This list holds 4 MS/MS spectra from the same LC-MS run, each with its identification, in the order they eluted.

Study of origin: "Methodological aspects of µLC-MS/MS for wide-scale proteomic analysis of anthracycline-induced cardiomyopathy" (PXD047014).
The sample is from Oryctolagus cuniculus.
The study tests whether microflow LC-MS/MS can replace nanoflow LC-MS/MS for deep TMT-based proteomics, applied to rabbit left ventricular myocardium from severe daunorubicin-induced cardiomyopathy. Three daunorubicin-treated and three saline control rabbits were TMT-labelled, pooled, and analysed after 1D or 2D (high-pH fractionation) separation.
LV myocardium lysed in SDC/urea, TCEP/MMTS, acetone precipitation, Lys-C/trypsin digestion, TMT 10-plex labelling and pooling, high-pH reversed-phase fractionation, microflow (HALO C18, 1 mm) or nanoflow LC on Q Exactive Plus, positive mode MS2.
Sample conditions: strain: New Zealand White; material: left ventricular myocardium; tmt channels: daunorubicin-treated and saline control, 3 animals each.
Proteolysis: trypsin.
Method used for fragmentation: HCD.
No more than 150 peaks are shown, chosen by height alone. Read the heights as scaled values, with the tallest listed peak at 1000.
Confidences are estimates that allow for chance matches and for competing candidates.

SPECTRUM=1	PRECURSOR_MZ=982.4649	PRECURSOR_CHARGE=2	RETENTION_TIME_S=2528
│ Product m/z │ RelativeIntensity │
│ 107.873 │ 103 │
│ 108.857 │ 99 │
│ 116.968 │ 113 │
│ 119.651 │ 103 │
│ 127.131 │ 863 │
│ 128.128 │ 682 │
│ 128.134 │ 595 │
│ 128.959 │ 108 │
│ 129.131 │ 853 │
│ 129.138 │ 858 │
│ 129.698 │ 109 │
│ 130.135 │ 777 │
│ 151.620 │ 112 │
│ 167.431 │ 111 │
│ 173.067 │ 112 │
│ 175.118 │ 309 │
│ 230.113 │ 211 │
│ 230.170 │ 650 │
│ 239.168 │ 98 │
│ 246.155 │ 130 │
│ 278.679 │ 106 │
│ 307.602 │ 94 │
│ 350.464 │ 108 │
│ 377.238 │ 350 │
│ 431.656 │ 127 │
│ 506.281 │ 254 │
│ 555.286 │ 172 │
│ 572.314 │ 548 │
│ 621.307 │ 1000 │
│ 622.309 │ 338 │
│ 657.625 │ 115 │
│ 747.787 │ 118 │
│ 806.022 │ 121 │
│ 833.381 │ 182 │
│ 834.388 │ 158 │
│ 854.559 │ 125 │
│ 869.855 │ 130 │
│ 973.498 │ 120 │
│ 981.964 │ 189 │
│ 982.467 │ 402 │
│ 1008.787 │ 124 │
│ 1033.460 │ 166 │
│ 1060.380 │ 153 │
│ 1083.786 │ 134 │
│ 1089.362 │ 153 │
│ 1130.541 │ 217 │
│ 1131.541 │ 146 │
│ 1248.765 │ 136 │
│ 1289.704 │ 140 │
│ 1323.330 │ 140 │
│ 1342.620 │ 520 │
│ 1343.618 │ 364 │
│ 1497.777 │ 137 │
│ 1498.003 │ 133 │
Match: (tmt)-FEDPDAETQEPTQAR as its M+1 isotope [secure, 99%]
Assigned peaks: 127.131 reporter ion | 128.128 reporter ion | 128.134 reporter ion | 129.131 reporter ion | 129.138 reporter ion | 130.135 reporter ion | 175.118 y1 | 230.113 int. TQ | 230.170 tag ion | 246.155 y2 | 377.238 b1 | 506.281 b2 | 555.286 y5-NH3 | 572.314 y5 | 621.307 b3 | 622.309 b3 13C | 833.381 b5 | 834.388 b5 13C | 981.964 prec++ | 982.467 prec++ 13C | 1033.460 b7 | 1130.541 y10 | 1131.541 y10 13C | 1342.620 y12 | 1343.618 y12 13C

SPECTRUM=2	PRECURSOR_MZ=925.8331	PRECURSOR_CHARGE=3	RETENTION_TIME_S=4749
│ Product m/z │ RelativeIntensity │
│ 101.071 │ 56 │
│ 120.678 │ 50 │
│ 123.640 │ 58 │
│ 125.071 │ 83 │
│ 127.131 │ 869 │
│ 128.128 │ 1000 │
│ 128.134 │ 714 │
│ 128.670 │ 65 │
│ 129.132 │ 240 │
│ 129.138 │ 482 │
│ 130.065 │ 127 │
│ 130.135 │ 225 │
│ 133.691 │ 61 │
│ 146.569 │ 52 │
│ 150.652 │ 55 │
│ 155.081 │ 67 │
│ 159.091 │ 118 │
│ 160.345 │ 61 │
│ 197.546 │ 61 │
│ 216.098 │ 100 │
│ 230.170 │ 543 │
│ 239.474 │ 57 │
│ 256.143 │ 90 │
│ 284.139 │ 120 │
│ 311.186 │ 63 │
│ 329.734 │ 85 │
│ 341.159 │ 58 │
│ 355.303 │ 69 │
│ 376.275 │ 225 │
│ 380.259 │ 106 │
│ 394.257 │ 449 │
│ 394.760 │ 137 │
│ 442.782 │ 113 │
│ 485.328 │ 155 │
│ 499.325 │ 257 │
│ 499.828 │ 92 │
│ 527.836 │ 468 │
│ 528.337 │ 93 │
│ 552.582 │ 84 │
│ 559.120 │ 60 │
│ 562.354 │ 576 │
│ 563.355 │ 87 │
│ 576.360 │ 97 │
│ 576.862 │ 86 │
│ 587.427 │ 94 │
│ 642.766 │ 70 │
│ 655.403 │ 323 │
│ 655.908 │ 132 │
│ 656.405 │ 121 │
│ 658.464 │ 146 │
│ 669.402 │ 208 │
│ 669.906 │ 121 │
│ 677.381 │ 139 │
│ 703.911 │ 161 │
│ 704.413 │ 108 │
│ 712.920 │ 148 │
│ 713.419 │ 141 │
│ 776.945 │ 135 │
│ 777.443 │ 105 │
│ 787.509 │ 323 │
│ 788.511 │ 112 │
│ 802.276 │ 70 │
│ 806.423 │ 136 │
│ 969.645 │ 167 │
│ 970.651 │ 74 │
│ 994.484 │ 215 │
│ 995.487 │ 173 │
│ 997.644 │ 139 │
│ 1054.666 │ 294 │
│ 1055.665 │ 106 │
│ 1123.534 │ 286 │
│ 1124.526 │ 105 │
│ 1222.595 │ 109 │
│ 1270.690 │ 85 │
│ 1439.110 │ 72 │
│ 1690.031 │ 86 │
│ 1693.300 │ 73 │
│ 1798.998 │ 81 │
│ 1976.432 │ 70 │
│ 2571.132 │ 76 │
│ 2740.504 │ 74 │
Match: (tmt)-K(tmt)AEPLGPWSQVEGMEDWK(tmt) as its M+1 isotope [secure, 99%]
Assigned peaks: 101.071 immonium Q | 127.131 reporter ion | 128.128 reporter ion | 128.134 reporter ion | 129.132 reporter ion | 129.138 reporter ion | 130.135 reporter ion | 155.081 int. GP | 159.091 immonium W | 216.098 int. SQ | 230.170 tag ion | 256.143 int. PW-CO | 284.139 int. PW | 329.734 b2++ | 341.159 int. GPW | 376.275 y1 | 394.257 b3++ | 394.760 b3++ 13C | 442.782 b4++ | 499.325 b5++ | 499.828 b5++ 13C | 527.836 b6++ | 528.337 b6++ 13C | 562.354 y2 | 563.355 y2 13C | 576.360 b7++ | 576.862 b7++ 13C | 587.427 b1 | 658.464 b2 | 669.402 b8++ | 669.906 b8++ 13C | 677.381 y3 | 703.911 b9-H2O++ | 704.413 b9-H2O++ 13C | 712.920 b9++ | 713.419 b9++ 13C | 776.945 b10++ | 777.443 b10++ 13C | 787.509 b3 | 788.511 b3 13C | 806.423 y4 | 969.645 a5 | 970.651 a5 13C | 994.484 y6 | 995.487 y6 13C | 997.644 b5 | 1054.666 b6 | 1055.665 b6 13C | 1123.534 y7 | 1222.595 y8

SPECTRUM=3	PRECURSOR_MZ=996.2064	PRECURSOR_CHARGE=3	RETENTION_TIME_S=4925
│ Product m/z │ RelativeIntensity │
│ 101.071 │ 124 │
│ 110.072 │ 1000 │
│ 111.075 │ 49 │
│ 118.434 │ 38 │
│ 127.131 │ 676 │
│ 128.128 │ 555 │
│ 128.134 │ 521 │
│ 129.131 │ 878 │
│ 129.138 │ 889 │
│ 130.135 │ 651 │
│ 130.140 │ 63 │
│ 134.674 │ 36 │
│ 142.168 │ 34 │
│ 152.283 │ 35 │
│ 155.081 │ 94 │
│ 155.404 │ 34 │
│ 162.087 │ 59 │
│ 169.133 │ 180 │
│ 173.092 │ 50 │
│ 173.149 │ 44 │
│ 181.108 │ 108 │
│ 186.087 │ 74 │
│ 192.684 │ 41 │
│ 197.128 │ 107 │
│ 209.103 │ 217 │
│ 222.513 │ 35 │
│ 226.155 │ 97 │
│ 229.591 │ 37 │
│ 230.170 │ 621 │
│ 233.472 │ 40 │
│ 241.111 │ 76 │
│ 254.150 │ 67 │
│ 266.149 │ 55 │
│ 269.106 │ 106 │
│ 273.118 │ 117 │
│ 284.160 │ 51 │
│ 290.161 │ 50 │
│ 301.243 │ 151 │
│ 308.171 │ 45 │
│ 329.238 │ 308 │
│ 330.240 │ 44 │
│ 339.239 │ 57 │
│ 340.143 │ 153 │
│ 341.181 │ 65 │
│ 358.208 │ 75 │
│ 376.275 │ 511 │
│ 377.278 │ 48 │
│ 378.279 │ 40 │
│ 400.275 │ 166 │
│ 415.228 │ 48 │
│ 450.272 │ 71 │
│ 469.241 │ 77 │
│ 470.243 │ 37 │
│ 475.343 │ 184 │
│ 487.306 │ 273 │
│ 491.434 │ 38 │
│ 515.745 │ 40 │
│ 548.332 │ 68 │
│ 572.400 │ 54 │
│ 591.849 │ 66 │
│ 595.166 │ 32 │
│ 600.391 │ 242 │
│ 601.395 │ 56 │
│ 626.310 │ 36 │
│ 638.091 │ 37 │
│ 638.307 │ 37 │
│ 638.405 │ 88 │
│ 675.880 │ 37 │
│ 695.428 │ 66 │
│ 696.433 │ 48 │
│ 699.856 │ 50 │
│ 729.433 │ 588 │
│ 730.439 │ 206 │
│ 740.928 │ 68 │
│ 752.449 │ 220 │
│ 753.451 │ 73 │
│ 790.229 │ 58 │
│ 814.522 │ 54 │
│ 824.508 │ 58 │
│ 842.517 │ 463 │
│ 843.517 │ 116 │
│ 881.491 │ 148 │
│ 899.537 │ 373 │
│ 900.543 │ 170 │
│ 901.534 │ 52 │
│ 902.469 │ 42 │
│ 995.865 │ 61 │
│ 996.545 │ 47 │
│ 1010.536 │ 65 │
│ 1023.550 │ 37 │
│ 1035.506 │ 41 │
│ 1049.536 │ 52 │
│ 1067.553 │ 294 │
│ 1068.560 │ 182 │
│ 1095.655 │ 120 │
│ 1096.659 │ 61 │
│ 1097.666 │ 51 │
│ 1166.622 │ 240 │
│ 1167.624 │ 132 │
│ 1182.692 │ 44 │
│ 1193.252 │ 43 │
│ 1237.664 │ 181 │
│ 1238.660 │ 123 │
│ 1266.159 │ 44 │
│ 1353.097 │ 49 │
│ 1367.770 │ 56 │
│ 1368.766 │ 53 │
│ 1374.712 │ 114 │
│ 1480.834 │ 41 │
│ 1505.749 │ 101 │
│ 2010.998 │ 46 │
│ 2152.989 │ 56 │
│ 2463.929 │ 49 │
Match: (tmt)-VASIEIGPVSGQIMHAVGEEGGYVK(tmt) as its M+1 isotope [secure, 99%]
Assigned peaks: 101.071 immonium Q | 110.072 immonium H | 111.075 immonium H 13C | 127.131 reporter ion | 128.128 reporter ion | 128.134 reporter ion | 129.131 reporter ion | 129.138 reporter ion | 130.135 reporter ion | 130.140 reporter ion | 155.081 int. GP | 169.133 int. PV-CO | 181.108 int. HA-CO | 186.087 int. GQ | 197.128 int. PV | 209.103 int. HA | 230.170 tag ion | 241.111 int. MH-CO | 254.150 int. GPV | 266.149 int. PVS-H2O | 269.106 int. MH | 273.118 int. SGQ | 284.160 int. PVS | 301.243 a1 | 308.171 int. HAV | 329.238 b1 | 330.240 b1 13C | 340.143 int. MHA | 341.181 int. GPVS | 376.275 y1 | 377.278 y1 13C | 400.275 b2 | 469.241 int. PVSGQ | 470.243 int. PVSGQ 13C | 475.343 y2 | 487.306 b3 | 572.400 a4 | 600.391 b4 | 601.395 b4 13C | 638.405 y3 | 695.428 y4 | 696.433 y4 13C | 729.433 b5 | 730.439 b5 13C | 752.449 y5 | 753.451 y5 13C | 814.522 a6 | 824.508 b6-H2O | 842.517 b6 | 843.517 b6 13C | 881.491 y6 | 899.537 b7 | 900.543 b7 13C | 902.469 y15++ | 1010.536 y7 | 1049.536 y8-H2O | 1067.553 y8 | 1068.560 y8 13C | 1095.655 b9 | 1096.659 b9 13C | 1097.666 b9 13C2 | 1166.622 y9 | 1167.624 y9 13C | 1182.692 b10 | 1237.664 y10 | 1238.660 y10 13C | 1367.770 b12 | 1368.766 b12 13C | 1374.712 y11 | 1505.749 y12

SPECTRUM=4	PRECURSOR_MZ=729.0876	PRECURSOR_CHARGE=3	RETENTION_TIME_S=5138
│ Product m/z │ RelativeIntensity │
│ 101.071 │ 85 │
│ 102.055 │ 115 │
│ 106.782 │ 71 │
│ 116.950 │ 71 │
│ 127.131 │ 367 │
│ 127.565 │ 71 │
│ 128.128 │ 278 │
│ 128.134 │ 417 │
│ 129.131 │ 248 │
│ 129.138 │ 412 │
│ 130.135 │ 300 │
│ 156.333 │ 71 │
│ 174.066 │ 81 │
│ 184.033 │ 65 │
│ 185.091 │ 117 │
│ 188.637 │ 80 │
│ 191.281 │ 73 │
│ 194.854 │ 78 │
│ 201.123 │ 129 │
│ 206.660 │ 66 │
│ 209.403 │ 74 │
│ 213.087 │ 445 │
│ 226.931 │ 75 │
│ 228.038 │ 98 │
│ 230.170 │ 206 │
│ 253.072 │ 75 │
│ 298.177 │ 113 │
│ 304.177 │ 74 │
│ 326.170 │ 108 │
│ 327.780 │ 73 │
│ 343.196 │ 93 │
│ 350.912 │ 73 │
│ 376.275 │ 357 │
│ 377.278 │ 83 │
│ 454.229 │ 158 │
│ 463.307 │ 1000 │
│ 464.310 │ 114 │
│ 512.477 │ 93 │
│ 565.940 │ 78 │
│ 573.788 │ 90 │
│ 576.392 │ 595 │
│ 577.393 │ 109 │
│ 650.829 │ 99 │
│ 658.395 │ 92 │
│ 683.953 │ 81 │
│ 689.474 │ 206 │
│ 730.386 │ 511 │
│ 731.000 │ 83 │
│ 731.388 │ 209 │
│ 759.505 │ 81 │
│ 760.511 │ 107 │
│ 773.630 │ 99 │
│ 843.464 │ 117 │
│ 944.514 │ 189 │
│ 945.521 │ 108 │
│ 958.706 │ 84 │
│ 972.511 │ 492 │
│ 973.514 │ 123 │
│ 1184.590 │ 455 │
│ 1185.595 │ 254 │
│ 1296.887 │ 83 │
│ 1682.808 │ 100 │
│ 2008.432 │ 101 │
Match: RFPTIDIEPDIQALLSK(tmt) [secure, 99%]
Assigned peaks: 101.071 immonium Q | 102.055 immonium E | 127.131 reporter ion | 128.128 reporter ion | 128.134 reporter ion | 129.131 reporter ion | 129.138 reporter ion | 130.135 reporter ion | 185.091 int. PD-CO | 201.123 int. LS | 213.087 int. PD | 230.170 tag ion | 304.177 b2 | 326.170 int. PDI | 376.275 y1 | 377.278 y1 13C | 454.229 int. PDIQ | 463.307 y2 | 464.310 y2 13C | 576.392 y3 | 577.393 y3 13C | 689.474 y4 | 760.511 y5 | 843.464 b7 | 944.514 a8 | 945.521 a8 13C | 972.511 b8 | 973.514 b8 13C | 1184.590 b10 | 1185.595 b10 13C